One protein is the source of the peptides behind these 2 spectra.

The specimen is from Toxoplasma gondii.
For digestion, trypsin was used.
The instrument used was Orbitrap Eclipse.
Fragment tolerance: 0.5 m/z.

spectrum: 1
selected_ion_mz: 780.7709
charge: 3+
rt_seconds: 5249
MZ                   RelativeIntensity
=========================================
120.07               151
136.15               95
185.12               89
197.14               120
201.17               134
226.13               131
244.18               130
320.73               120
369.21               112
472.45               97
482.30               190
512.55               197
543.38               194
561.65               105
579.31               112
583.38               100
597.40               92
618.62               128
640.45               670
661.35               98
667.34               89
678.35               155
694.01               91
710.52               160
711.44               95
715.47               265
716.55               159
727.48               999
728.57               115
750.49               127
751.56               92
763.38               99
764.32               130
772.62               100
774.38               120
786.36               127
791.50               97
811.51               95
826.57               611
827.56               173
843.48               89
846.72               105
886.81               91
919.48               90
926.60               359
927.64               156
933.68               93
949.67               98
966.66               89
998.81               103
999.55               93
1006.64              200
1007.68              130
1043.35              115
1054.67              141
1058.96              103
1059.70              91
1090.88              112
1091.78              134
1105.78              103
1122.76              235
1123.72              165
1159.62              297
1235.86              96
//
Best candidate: LVDRDVEVPVLVGYAPQFVPK (prob. 98%)
Annotated peaks:
* 120.07 = F immonium
* 136.15 = Y immonium
* 244.18 = y2
* 512.55 = b9 2+
* 618.62 = b11 2+
* 715.47 = y6
* 716.55 = y6 M+1
* 926.60 = b8
* 927.64 = b8 M+1
* 949.67 = y8
* 999.55 = b18 2+
* 1006.64 = y9
* 1007.68 = y9 M+1
* 1105.78 = y10
* 1122.76 = b10
* 1123.72 = b10 M+1
* 1235.86 = b11

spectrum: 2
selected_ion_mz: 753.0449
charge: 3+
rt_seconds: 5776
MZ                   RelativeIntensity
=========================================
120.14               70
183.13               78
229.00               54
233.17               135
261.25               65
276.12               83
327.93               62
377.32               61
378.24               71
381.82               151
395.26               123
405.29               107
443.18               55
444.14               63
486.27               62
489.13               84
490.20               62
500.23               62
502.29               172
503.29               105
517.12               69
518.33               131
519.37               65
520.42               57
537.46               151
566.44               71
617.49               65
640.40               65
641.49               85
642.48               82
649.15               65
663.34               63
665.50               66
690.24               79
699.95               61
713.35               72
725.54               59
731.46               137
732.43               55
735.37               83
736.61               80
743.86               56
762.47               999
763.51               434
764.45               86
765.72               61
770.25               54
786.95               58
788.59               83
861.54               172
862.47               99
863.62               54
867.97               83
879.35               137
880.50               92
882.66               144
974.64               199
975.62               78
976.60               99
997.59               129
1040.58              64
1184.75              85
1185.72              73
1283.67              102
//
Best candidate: FDVELDC(cam)PPPIIVPYPETR (prob. 99%)
Annotated peaks:
* 276.12 = y2
* 381.82 = y6 2+
* 405.29 = y3
* 502.29 = y4
* 537.46 = b9 2+
* 641.49 = y11 2+
* 665.50 = y5
* 762.47 = y6
* 763.51 = y6 M+1
* 770.25 = y13 2+
* 861.54 = y7
* 862.47 = y7 M+1
* 879.35 = b7
* 880.50 = b7 M+1
* 974.64 = y8
* 975.62 = y8 M+1
* 976.60 = b8
* 1184.75 = y10
* 1185.72 = y10 M+1
* 1283.67 = b11

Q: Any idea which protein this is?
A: Alveolin domain containing intermediate filament IMC10 (ALV12, A0A125YHT9).

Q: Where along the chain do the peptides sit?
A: LVDRDVEVPVLVGYAPQFVPK (98-118), FDVELDCPPPIIVPYPETR (198-216).

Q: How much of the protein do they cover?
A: They account for 40 of the protein's 560 residues (7%).